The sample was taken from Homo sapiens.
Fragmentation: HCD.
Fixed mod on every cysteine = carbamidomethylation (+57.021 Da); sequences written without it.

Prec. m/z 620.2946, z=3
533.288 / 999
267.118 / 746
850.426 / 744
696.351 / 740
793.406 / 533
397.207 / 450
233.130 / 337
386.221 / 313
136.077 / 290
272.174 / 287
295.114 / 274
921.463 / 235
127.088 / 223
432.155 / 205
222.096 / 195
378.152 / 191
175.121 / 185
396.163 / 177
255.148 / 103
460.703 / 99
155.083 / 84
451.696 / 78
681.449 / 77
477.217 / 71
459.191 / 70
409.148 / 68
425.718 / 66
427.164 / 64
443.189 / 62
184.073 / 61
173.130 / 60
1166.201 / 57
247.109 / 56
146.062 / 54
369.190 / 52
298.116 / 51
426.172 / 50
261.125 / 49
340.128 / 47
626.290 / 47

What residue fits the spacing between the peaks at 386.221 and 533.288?
The match is phenylalanine (F): gap 147.067, residue mass 147.068.

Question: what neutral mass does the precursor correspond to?
The neutral mass is 1857.862 Da, from (m/z − 1.00728) × 3.

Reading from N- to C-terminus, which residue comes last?
Arginine, i.e. R.

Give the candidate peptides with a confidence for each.
MYTVQNNSAGPYFNPR (confidence 0.99)

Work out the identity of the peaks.
internal-GP-CO 127.09 | imm. Y 136.08 | internal-GP 155.08 | y(1) 175.12 | internal-PY-CO 233.13 | y(2)-NH3 255.15 | internal-PY 261.13 | a(2) 267.12 | y(2) 272.17 | b(2) 295.11 | y(3)-NH3 369.19 | b(3)-H2O 378.15 | y(3) 386.22 | b(3) 396.16 | y(6)++ 397.21 | y(7)++ 425.72 | b(4)-H2O 477.22 | y(4) 533.29 | y(5) 696.35 | y(6) 793.41 | y(7) 850.43 | y(8) 921.46

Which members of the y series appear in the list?
y1, y2, y3, y4, y5, y6, y7 and y8.

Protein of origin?
Zinc finger matrin-type protein 3 (ZMAT3, Q9HA38), residues 212 to 227.

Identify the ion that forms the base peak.
m/z 533.288 corresponds to y(4), i.e. the last 4 residues (FNPR), charge 1+.

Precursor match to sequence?
The calculated m/z equals 620.2895; accordingly, the error equals +8.1 ppm.